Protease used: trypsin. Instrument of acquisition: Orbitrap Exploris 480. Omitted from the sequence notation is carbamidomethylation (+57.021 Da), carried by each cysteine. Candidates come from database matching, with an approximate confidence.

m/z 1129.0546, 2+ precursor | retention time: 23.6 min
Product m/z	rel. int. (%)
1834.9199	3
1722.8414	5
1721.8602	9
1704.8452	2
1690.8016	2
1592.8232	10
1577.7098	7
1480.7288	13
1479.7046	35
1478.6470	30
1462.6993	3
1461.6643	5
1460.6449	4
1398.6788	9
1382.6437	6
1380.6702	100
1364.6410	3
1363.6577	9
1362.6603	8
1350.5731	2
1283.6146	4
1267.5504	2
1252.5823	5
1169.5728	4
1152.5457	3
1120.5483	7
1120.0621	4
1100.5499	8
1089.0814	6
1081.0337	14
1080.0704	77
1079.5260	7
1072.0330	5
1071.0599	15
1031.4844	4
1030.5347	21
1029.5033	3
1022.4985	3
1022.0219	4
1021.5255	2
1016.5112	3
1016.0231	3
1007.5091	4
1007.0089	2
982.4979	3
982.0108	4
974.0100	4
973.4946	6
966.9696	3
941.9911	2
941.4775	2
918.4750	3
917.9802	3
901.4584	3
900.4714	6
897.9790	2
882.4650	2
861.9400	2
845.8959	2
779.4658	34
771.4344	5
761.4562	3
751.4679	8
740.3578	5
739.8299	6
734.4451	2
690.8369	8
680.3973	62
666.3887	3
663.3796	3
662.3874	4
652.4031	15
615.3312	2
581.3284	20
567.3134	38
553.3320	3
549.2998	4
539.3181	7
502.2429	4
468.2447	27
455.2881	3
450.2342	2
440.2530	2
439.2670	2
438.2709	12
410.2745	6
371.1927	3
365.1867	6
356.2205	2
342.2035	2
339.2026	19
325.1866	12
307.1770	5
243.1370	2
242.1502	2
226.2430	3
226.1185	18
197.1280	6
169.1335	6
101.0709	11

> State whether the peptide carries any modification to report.
Yes. Mods: phosphorylation on S10.

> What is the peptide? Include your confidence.
VPQLEIVPNS[+79.9663]AEERLHSMK, very high

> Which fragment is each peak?
101.0709 [Imm-Q], 169.1335 [a2], 197.1280 [b2], 226.1185 [int PQ], 242.1502 [int QL], 307.1770 [b3-H2O], 325.1866 [b3], 339.2026 [int PQL], 342.2035 [int EIV], 356.2205 [int LEI], 365.1867 [y3], 371.1927 [int QLE], 410.2745 [a4], 438.2709 [b4], 455.2881 [int LEIV], 468.2447 [int PQLE], 502.2429 [y4], 539.3181 [a5], 549.2998 [b5-H2O], 567.3134 [b5], 581.3284 [int PQLEI], 615.3312 [y5], 652.4031 [a6], 662.3874 [b6-H2O], 663.3796 [b6-NH3], 680.3973 [b6], 690.8369 [y12-H3PO4++], 739.8299 [y12++], 751.4679 [a7], 761.4562 [b7-H2O], 771.4344 [y6], 779.4658 [b7], 845.8959 [y14++], 882.4650 [y7-H2O], 897.9790 [b16-H3PO4++], 900.4714 [y7], 917.9802 [y16-H3PO4++], 918.4750 [y16-H3PO4++ iso1], 966.9696 [y16++], 982.0108 [y17-H3PO4++], 1007.0089 [b18-H3PO4++], 1007.5091 [b18-H3PO4++ iso1], 1029.5033 [y8], 1030.5347 [y18-H3PO4++], 1079.5260 [y18++], 1080.0704 [parent-H3PO4++], 1100.5499 [y9], 1120.0621 [parent-H2O++], 1120.5483 [parent-NH3++], 1169.5728 [y10-H3PO4], 1267.5504 [y10], 1283.6146 [y11-H3PO4], 1380.6702 [y12-H3PO4], 1460.6449 [y12-H2O], 1478.6470 [y12], 1577.7098 [y13], 1592.8232 [y14-H3PO4], 1690.8016 [y14], 1721.8602 [y15-H3PO4]

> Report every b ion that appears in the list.
b2, b3, b4, b5, b6 and b7.

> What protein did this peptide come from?
Alpha-S1-casein (CSN1S1, P02662, Bos taurus), residues 121 to 139.

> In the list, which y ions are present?
y3, y4, y5, y6, y7, y8, y9, y10, y12, y13, y14, y16 and y18.